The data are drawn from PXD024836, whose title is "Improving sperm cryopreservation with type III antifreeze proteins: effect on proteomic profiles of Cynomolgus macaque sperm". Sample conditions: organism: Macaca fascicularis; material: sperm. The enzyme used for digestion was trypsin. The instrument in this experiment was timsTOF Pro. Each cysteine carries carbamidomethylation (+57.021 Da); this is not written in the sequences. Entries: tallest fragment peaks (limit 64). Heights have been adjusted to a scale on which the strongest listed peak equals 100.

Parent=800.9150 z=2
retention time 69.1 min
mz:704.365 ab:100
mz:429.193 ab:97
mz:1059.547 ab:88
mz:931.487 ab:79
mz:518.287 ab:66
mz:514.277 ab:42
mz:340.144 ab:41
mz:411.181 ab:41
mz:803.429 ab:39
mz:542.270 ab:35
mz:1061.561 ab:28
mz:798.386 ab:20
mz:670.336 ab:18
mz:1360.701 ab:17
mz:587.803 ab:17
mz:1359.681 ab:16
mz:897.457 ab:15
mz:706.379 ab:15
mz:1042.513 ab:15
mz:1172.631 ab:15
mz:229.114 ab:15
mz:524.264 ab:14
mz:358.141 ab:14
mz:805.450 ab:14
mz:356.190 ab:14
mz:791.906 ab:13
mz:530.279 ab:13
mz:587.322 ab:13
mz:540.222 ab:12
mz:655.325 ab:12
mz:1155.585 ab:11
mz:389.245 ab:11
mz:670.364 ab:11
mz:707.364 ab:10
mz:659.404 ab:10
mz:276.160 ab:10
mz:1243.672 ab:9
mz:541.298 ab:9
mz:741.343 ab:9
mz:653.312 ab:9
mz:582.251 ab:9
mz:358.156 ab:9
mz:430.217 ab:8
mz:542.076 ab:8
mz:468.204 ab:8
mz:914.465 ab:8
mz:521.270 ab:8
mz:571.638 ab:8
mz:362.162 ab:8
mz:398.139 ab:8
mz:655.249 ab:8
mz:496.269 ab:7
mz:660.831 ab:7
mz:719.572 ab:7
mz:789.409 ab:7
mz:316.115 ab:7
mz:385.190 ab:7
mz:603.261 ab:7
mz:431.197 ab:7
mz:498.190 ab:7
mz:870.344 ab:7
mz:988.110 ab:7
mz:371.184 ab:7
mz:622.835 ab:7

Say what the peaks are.
y(2) at 276.160, y(3) at 389.245, y(4) at 518.287, y(5) at 704.365, y(6) at 803.429, y(7) at 931.487, y(8) at 1059.547, y(8) 2+ at 530.279, y(9) at 1172.631, y(10) at 1243.672, b(3) at 358.156, b(4) at 429.193, b(5) at 542.270, b(6) at 670.336, b(7) at 798.386, b(8) at 897.457, y(7)-NH3 at 914.465, y(8)-NH3 at 1042.513, y(8)-H2O 2+ at 521.270, b(3)-H2O at 340.144, b(4)-H2O at 411.181, b(5)-H2O at 524.264, b(6)-NH3 at 653.312, prec-H2O 2+ at 791.906, int LD at 229.114, int QQV at 356.190

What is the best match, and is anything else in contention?
ELDALQQVWEITR
Posterior probability: 0.99

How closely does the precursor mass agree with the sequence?
Theoretical m/z = 800.9201, thus error = -6.4 ppm.

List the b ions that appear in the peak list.
b3, b4, b5, b6, b7 and b8.

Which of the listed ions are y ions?
y2, y3, y4, y5, y6, y7, y8, y9 and y10.